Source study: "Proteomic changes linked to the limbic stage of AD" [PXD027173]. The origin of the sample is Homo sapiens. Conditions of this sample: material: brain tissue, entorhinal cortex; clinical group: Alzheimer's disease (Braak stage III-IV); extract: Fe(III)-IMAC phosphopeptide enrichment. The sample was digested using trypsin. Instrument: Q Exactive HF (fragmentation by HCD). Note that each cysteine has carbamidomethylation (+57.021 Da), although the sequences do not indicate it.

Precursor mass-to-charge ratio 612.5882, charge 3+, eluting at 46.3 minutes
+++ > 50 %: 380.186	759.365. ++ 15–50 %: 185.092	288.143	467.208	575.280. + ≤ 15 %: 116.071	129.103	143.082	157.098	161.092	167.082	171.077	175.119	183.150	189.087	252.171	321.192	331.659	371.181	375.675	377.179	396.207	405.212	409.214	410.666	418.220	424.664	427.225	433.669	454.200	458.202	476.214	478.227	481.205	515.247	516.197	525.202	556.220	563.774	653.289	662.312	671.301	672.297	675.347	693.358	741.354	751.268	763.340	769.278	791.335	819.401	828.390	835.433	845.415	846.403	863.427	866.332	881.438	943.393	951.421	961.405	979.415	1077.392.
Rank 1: TSSKES(ph)S(ph)PIPSPTSDR
P(correct): 40%
Runners-up: TSS(ph)KESS(ph)PIPSPTSDR - 30%; TSS(ph)KES(ph)SPIPSPTSDR - 10%; TS(ph)SKESS(ph)PIPSPTSDR - 10%
Organism: Homo sapiens
Labelled peaks, taking the likeliest candidate:
175.119 y1
377.179 y3
478.227 y4
575.280 y5
288.143 y5 2+
662.312 y6
331.659 y6 2+
759.365 y7
380.186 y7 2+
189.087 b2
1077.392 b9
741.354 y7-H2O
371.181 y7-H2O 2+
171.077 b2-H2O
515.247 b5-H2O
769.278 b7-H3PO4
866.332 b8-H3PO4
433.669 b8-H3PO4 2+
979.415 b9-H3PO4
161.092 a2
157.098 PS-CO internal
167.082 PS-H2O internal
185.092 PS internal